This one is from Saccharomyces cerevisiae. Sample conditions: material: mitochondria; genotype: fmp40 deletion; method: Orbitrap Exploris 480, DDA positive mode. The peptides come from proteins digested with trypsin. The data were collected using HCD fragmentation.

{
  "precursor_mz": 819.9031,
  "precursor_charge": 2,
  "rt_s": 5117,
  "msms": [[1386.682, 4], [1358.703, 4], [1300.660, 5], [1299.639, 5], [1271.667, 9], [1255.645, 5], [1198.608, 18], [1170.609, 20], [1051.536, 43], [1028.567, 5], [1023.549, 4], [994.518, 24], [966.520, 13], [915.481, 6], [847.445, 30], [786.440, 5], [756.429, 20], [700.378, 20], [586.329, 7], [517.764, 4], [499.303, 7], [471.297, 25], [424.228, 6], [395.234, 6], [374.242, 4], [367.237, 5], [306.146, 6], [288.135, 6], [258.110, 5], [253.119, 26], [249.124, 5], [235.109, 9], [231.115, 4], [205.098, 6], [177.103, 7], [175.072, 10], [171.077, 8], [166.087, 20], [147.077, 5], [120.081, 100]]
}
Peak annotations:
166.09 y1
253.12 y2
499.30 b4
586.33 b5
700.38 b6
847.45 b7
424.23 b7(2+)
994.52 b8
1051.54 b9
1198.61 b10
1299.64 b11
1386.68 b12
235.11 y2-H2O
517.76 b9-NH3(2+)
966.52 a8
1170.61 a10
1271.67 a11
147.08 internal-SS-CO
175.07 internal-SS
177.10 internal-FG-CO
205.10 internal-FG
231.12 internal-FT-H2O
249.12 internal-FT
288.14 internal-GFT-H2O
306.15 internal-GFT
120.08 F immonium
First choice: RQTISNFFGFTSSF [high, 99%]
Formula: C76H107N19O22 | Bonds covered: 10 of 13 | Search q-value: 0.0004 | Protein match: Mitochondrial import receptor subunit TOM22 (TOM22, P49334) | Position in protein: 74-87 | Species: Saccharomyces cerevisiae